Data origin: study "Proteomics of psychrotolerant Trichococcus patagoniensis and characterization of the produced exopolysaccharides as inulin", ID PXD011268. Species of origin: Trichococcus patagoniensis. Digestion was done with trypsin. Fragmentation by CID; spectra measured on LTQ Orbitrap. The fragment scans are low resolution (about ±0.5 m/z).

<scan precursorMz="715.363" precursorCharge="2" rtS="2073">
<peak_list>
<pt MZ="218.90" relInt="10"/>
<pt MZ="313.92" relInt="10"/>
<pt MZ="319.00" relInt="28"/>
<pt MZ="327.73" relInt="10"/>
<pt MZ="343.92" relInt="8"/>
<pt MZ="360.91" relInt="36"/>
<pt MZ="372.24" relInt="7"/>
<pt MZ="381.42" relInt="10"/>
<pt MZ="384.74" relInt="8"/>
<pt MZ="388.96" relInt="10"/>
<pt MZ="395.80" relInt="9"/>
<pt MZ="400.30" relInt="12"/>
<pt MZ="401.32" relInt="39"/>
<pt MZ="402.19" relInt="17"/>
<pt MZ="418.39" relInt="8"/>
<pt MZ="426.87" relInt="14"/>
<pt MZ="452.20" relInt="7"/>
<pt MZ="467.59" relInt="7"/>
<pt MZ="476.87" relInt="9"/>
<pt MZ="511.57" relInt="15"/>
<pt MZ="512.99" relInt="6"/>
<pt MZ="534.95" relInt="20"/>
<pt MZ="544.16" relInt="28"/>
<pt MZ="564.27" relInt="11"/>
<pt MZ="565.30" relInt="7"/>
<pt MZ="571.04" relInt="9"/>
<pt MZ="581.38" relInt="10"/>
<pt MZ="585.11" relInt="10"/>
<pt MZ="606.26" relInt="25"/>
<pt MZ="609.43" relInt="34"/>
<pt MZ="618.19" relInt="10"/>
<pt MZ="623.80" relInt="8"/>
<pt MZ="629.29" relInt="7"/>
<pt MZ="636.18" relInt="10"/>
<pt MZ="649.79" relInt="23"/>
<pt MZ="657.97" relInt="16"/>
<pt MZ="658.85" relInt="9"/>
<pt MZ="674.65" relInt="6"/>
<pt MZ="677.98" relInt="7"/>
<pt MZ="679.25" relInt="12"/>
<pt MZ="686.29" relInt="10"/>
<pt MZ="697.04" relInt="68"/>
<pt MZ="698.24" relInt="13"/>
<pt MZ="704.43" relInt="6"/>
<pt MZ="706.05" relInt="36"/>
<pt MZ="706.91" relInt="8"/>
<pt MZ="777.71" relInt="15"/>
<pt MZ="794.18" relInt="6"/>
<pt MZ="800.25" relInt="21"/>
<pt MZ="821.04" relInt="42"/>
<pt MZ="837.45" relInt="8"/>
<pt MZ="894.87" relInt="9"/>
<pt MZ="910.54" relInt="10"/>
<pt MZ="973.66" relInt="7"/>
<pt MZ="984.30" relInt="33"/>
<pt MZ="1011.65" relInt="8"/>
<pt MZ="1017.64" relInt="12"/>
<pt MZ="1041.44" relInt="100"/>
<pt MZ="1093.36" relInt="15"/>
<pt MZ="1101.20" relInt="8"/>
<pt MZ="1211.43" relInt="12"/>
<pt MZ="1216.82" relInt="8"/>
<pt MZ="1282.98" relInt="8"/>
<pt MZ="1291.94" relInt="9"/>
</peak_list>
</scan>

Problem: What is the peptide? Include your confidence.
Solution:
1. FAGIGYGQAFVGDK [confident]

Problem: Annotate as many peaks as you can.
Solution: 1041.44 (y_10+) | 821.04 (y_8+) | 706.05 (precursor-H2O++) | 609.43 (b_6+) | 984.30 (y_9+) | 319.00 (y_3+) | 606.26 (y_12++) | 1093.36 (b_11-H2O+) | 1211.43 (y_12+) | 618.19 (y_6-H2O+) | 218.90 (b_2+) | 636.18 (y_6+) | 388.96 (b_4+) | 794.18 (b_8+)